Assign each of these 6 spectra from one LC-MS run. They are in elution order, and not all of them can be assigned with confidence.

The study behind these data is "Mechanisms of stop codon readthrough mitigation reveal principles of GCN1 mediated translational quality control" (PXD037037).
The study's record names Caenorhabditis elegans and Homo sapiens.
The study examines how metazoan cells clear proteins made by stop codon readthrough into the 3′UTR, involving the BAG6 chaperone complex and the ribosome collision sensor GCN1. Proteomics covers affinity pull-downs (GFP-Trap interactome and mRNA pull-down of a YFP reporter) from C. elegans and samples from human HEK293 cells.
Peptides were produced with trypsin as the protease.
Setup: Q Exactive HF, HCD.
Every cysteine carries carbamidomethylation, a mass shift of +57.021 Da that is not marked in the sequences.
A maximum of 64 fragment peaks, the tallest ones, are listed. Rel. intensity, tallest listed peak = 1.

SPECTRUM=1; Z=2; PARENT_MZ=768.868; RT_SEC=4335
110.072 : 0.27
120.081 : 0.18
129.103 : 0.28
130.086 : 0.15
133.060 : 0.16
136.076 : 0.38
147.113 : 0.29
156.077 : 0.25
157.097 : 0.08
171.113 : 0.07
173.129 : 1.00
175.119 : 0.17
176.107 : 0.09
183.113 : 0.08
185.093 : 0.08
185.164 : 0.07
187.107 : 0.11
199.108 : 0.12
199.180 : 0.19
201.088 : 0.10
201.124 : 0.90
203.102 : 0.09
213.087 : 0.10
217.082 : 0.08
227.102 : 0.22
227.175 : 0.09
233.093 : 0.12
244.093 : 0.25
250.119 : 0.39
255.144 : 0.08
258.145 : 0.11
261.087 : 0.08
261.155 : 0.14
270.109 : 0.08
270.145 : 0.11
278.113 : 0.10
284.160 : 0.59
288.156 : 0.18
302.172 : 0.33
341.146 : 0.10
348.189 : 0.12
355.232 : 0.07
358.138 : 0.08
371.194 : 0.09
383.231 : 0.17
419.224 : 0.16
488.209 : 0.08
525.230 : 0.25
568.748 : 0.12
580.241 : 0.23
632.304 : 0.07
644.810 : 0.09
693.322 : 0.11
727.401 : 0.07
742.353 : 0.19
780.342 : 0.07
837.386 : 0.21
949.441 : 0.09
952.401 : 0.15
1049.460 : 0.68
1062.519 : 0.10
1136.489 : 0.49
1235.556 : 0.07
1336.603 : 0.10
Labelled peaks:
120.081 → imm F
175.119 → y1
632.304 → y6
644.810 → y12²⁺
949.441 → y9
1062.519 → y10
Candidate sequences:
- FTPELDTTATNGNR (prob. 0.80)
- something unlisted (prob. 0.20)

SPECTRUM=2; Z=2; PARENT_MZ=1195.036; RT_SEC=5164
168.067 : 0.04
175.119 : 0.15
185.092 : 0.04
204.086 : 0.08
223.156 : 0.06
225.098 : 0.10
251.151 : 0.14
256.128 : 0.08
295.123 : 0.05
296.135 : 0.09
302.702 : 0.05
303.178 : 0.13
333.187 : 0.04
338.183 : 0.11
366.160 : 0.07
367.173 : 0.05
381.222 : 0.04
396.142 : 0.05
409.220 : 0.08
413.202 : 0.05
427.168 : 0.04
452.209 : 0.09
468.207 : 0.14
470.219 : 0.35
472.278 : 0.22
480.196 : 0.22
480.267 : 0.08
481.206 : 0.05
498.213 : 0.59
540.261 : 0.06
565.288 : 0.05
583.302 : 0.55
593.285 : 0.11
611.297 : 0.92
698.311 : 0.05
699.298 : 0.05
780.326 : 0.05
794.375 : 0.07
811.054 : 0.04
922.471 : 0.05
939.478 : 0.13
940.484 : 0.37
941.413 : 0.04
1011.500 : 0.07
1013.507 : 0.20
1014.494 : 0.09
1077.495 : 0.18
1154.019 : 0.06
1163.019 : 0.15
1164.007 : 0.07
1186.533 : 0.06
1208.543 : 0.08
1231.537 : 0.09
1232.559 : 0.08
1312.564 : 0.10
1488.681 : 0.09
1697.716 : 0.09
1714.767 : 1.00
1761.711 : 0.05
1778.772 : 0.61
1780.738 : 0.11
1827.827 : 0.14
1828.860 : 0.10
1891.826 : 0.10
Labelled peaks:
175.119 → y1
296.135 → int. ASH
303.178 → y2
338.183 → int. SHL
367.173 → int. AASH
409.220 → int. ASHL
470.219 → a5
498.213 → b5
583.302 → a6
593.285 → b6-H2O
611.297 → b6
780.326 → y6
1013.507 → y9-CH4SO
1077.495 → y9
1186.533 → precursor-NH3²⁺
1208.543 → y10
1312.564 → b12
1488.681 → y13-CH4SO
1714.767 → y15-CH4SO
1778.772 → y15
Candidate sequences:
- MAASHLPESEQMPSLNSM(ox)EQR (prob. 0.90)

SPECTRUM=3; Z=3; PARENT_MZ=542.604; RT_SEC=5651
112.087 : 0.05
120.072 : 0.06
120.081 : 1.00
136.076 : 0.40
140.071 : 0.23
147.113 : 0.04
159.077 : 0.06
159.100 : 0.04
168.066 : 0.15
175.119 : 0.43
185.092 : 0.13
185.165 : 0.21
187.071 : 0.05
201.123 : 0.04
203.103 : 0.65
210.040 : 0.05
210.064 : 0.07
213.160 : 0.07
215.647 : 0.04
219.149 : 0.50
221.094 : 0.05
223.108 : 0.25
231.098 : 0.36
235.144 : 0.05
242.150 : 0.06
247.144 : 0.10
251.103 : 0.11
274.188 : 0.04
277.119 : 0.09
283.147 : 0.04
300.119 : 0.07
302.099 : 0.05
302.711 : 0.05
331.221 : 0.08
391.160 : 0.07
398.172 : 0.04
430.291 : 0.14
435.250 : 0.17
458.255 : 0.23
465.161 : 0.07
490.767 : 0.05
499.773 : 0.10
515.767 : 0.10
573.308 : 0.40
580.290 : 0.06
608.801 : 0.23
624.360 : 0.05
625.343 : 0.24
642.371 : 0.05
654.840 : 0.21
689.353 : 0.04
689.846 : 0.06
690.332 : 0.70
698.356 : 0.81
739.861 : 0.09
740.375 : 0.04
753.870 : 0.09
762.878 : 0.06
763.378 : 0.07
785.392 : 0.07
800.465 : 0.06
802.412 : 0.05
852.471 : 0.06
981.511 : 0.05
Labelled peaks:
112.087 → imm R-NH3
120.081 → imm F
136.076 → imm Y
175.119 → y1
203.103 → a2
215.647 → y3²⁺
223.108 → int. SY-CO
231.098 → b2
251.103 → int. SY
274.188 → y2
277.119 → int. FE
300.119 → b3-H2O
391.160 → int. FEN
398.172 → int. SYF
430.291 → y3
435.250 → y7²⁺
490.767 → y8-H2O²⁺
499.773 → y8²⁺
573.308 → y9²⁺
624.360 → y5-H2O
625.343 → y5-NH3
642.371 → y5
654.840 → y10²⁺
689.353 → y11-H2O²⁺
689.846 → y11-NH3²⁺
698.356 → y11²⁺
753.870 → y12-H2O²⁺
762.878 → y12²⁺
763.378 → y12²⁺ 13C
852.471 → y7-NH3
981.511 → y8-NH3
Candidate sequences:
- TESYFENLPDRVR (prob. 0.99)

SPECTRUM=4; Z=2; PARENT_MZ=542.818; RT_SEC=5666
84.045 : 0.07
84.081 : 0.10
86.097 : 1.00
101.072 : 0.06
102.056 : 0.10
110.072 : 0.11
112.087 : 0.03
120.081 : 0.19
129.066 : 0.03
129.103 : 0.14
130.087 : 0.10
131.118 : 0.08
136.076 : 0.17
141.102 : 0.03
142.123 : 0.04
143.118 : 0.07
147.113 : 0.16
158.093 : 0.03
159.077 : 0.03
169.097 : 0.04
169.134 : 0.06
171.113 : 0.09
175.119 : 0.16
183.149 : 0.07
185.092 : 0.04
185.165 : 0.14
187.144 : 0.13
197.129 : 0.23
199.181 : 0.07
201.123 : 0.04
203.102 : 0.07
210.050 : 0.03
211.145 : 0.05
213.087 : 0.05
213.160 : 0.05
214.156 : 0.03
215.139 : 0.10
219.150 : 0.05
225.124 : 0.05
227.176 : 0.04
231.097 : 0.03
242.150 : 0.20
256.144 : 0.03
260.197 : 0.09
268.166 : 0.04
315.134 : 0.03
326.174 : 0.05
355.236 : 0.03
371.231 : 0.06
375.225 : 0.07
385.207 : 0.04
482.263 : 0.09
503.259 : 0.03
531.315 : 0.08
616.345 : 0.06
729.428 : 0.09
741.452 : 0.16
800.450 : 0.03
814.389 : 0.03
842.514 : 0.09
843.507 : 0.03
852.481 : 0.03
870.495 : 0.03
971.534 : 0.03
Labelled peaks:
84.045 → imm E-H2O
84.081 → imm K-NH3
86.097 → imm L/I
102.056 → imm E
129.103 → y1-H2O
130.087 → y1-NH3
143.118 → int. IG-CO
147.113 → y1
171.113 → int. IG
183.149 → int. PI-CO
187.144 → a2
197.129 → b2-H2O
203.102 → int. TE-CO
211.145 → int. PI
213.087 → int. TE-H2O
215.139 → b2
231.097 → int. TE
260.197 → y2
268.166 → int. PIG
326.174 → b3-H2O
371.231 → y7²⁺
375.225 → y3
385.207 → int. IGVD
482.263 → int. PIGVD
531.315 → y5
741.452 → y7
852.481 → y8-H2O
870.495 → y8
971.534 → y9
Candidate sequences:
- ITEPIGVDIK (prob. 0.99)

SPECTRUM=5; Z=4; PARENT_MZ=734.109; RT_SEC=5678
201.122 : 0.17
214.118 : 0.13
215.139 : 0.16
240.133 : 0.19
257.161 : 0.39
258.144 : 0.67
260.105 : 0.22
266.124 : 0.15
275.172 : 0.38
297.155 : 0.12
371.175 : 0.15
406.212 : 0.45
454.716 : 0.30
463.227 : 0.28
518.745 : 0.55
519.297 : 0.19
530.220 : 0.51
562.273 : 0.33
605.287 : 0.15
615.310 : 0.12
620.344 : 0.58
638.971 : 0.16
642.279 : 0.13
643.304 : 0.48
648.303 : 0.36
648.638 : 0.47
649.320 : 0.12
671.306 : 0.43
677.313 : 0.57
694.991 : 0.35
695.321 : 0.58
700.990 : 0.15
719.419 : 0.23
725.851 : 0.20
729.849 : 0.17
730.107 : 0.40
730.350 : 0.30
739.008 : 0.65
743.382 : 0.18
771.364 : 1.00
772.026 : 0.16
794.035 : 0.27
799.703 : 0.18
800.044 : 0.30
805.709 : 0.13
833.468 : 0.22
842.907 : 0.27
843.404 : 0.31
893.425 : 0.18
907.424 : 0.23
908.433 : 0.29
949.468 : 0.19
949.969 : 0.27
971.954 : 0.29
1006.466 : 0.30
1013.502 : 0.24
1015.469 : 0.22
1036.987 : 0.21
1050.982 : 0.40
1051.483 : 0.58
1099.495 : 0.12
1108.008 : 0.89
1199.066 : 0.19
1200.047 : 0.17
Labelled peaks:
201.122 → int. VT
214.118 → int. NV
215.139 → int. LT
257.161 → y2-H2O
258.144 → y2-NH3
260.105 → int. MQ
266.124 → int. QH
275.172 → y2
406.212 → y3
454.716 → b7²⁺
518.745 → b8²⁺
519.297 → y4
530.220 → b4
562.273 → b13³⁺
605.287 → b14³⁺
615.310 → a5
620.344 → y5
643.304 → b5
648.303 → b15³⁺
648.638 → b15³⁺ 13C
677.313 → b16³⁺
700.990 → b17³⁺
719.419 → y6
729.849 → precursor-NH3⁴⁺
739.008 → b18³⁺
771.364 → b6
772.026 → b19³⁺
805.709 → b20³⁺
842.907 → b13²⁺
843.404 → b21³⁺
907.424 → b14²⁺
908.433 → b7
949.468 → y16²⁺
949.969 → y16²⁺ 13C
971.954 → b15²⁺
1006.466 → b16-H2O²⁺
1013.502 → y17²⁺
1015.469 → b16²⁺
1050.982 → b17²⁺
1051.483 → b17²⁺ 13C
1099.495 → b18-NH3²⁺
1108.008 → b18²⁺
1199.066 → b20-H2O²⁺
Candidate sequences:
- RDEELQHQLTRYDEESANVTLMQK (prob. 0.99)

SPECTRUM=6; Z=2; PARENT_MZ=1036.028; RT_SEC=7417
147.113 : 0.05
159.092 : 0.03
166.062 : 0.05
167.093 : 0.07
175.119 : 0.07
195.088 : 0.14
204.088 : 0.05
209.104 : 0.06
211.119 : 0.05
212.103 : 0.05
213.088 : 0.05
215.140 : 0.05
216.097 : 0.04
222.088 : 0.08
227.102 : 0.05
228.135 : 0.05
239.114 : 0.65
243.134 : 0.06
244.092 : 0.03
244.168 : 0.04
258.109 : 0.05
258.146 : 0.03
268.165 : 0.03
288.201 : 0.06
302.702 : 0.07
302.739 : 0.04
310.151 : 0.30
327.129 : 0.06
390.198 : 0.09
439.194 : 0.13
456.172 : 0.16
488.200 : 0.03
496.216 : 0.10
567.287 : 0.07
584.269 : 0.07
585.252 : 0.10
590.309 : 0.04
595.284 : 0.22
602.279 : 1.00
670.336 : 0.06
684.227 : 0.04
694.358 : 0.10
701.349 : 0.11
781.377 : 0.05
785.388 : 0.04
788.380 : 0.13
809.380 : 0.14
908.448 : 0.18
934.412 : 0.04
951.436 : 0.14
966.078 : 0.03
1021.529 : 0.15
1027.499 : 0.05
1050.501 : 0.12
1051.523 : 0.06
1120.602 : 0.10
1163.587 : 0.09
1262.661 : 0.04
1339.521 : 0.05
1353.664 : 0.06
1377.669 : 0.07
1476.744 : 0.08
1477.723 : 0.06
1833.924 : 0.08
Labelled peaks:
147.113 → y1
209.104 → int. HA
211.119 → a2
213.088 → int. PD
216.097 → int. NE-CO
239.114 → b2
244.092 → int. NE
258.109 → int. AEG
258.146 → y2-H2O
310.151 → b3
327.129 → int. PDN
390.198 → y3
439.194 → b4
456.172 → int. PDNE
488.200 → y4-NH3
496.216 → b5
567.287 → a6
584.269 → y5-H2O
585.252 → y5-NH3
595.284 → b6
602.279 → y5
694.358 → b7
701.349 → y6
788.380 → y7
809.380 → b8
908.448 → b9
934.412 → y8-NH3
951.436 → y8
1021.529 → b10
1027.499 → precursor-NH3²⁺
1050.501 → y9
1120.602 → b11
1163.587 → y10
1262.661 → y11
1476.744 → y13
Candidate sequences:
- THAEGVVDVIVYSVPDNEK (prob. 0.99)